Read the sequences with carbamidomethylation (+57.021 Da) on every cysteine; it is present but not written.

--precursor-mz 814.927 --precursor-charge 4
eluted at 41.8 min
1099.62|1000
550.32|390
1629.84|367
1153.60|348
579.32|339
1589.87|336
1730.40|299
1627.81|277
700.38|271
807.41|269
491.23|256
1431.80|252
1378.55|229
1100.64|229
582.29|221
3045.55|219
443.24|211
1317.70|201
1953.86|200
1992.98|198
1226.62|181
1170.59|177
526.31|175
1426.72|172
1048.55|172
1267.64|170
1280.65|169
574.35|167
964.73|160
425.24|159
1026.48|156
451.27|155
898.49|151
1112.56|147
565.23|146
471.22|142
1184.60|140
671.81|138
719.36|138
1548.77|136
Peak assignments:
| m/z | ion |
|---|---|
| 451.27 | y3 +YIR |
| 1099.62 | y9 |
| 550.32 | y9++ |
| 1431.80 | y12 +ANF |
| 1589.87 | y14 +SA |
| 1048.55 | y27+++ |
| 1153.60 | b10 |
| 1426.72 | b12 +LC |
| 1992.98 | b18-H2O |
Candidate sequences: {"LVLSVNHFDQLCQISAANFPSLTHLYIR": 0.90}
Calculated monoisotopic mass: 3255.6863 Da | Intensity explained: 33% | Organism: Homo sapiens | Neutral mass: 3255.679 Da | Order not shown by the fragments: V2-Q10, L11-C12, Q13-I14, S15-A16, A17-F19, P20-L25, Y26-R28

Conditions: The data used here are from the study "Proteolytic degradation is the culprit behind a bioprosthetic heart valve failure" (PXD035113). The material is from Homo sapiens. Protein digestion was performed with trypsin. MS instrument: maXis.